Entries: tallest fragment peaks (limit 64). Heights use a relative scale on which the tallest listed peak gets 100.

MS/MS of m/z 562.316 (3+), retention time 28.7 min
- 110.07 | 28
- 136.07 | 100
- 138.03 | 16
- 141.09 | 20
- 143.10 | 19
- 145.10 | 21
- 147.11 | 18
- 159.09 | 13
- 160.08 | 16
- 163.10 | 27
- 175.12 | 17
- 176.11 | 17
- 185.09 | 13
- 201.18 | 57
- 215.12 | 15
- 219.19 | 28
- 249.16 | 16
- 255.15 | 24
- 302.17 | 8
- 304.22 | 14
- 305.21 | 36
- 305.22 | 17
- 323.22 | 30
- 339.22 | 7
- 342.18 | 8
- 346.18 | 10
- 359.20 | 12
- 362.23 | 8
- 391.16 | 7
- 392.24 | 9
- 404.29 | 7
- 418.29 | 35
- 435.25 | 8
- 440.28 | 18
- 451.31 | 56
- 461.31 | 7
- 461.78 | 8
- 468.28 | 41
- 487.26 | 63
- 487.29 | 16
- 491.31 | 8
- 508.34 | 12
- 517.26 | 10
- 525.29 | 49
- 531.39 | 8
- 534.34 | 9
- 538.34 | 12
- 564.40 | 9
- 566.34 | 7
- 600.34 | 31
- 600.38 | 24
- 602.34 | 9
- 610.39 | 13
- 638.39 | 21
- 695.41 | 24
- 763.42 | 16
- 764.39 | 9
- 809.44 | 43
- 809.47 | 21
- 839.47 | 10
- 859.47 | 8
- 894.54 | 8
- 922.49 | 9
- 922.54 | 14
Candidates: {"(+304.21)-YGLGNLYIGASPR": 0.99}
Chemical formula: C70[13C]7H121N20[15N]O21 | Backbone bonds with an ion: 10 of 12 | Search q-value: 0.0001 | Precursor neutral mass: 1683.926 Da | Stretches of unproven order: G9-A10, S11-P12
Fragment annotation: imm Y at 136.07, y5 at 487.26, b2 at 525.29, b5 at 809.44, b1 at 468.28, y6 at 600.34, y2-NH3 at 255.15, b4 at 695.41, b3 at 638.39, a1 at 440.28, y1 at 175.12, y7 at 763.42, b6 at 922.54, a3 at 610.39, y3 at 359.20, y8-NH3 at 859.47, a6 at 894.54, y3-NH3 at 342.18

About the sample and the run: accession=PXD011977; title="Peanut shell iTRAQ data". The sample material stems from Arachis hypogaea. Recorded for this sample: run type: fraction series; material: shell; extract: high-pH reversed-phase peptide fraction; itraq channels: mixed treatment conditions. The peptides result from digestion with trypsin. Instrument of acquisition: TripleTOF 5600.